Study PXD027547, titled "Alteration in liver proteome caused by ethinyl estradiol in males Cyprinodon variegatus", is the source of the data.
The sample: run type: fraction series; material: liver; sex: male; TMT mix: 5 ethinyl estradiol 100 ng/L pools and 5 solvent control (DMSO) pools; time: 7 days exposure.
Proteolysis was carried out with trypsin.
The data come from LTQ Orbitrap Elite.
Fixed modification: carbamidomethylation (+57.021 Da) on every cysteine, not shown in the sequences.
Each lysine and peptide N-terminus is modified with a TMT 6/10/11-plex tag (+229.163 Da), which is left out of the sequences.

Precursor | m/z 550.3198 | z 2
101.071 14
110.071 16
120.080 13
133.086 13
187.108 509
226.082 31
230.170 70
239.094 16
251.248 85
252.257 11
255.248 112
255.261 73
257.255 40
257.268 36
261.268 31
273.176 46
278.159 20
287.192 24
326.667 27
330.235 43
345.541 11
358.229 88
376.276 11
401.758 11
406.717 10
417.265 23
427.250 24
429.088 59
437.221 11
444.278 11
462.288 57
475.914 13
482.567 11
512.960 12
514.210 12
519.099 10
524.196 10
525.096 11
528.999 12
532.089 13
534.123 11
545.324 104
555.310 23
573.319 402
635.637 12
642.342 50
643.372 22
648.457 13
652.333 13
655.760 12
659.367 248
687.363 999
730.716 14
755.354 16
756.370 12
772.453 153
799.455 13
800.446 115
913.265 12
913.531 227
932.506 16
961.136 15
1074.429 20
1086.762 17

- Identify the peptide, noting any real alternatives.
  GASQNIIPA (98%)

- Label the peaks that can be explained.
  imm. Q: 101.07
y2: 187.11
intact tag: 230.17
b1: 287.19
a2: 330.24
b2: 358.23
a3: 417.27
b3-H2O: 427.25
a4: 545.32
b4-H2O: 555.31
b4: 573.32
a5: 659.37
b5: 687.36
a6: 772.45
b6: 800.45
b7: 913.53

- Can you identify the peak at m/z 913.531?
  The ion b7 accounts for m/z 913.531: the first 7 residues (GASQNII), charge 1+.